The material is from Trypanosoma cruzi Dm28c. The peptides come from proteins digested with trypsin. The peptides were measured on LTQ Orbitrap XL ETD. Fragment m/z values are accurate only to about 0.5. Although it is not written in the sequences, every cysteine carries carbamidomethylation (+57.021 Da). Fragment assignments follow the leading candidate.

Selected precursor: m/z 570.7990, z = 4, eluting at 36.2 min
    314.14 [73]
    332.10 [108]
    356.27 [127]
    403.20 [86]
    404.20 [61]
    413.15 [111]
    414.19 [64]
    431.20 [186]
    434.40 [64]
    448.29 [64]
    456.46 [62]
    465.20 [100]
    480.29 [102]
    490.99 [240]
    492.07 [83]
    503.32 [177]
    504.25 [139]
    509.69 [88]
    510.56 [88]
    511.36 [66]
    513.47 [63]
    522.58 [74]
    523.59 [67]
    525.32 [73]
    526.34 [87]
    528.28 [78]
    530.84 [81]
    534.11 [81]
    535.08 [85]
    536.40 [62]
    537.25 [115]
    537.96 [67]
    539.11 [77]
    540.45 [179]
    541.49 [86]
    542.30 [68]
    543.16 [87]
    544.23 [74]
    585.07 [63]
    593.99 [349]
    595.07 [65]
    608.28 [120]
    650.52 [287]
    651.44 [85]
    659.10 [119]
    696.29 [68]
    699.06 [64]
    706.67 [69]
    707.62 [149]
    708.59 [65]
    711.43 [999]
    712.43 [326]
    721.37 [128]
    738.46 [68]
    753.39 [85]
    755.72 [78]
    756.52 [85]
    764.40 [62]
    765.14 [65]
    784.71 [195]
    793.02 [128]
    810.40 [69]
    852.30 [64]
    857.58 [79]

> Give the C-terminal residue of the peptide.
K, that is, lysine.

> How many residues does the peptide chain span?
Its length is 22 residues.

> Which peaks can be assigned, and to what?
- 480.29: y4
- 696.29: y6 +ES
- 753.39: y7 +G
- 810.40: y8 +G
- 537.25: b10++
- 593.99: b11++ +L
- 650.52: b12++ +L
- 707.62: b13++ +N
- 764.40: b15++ +GG
- 793.02: b16++ +G
- 857.58: b17++ +E

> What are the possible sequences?
KATITKDDTVLLNGGGESSM[Oxidation]VK - firm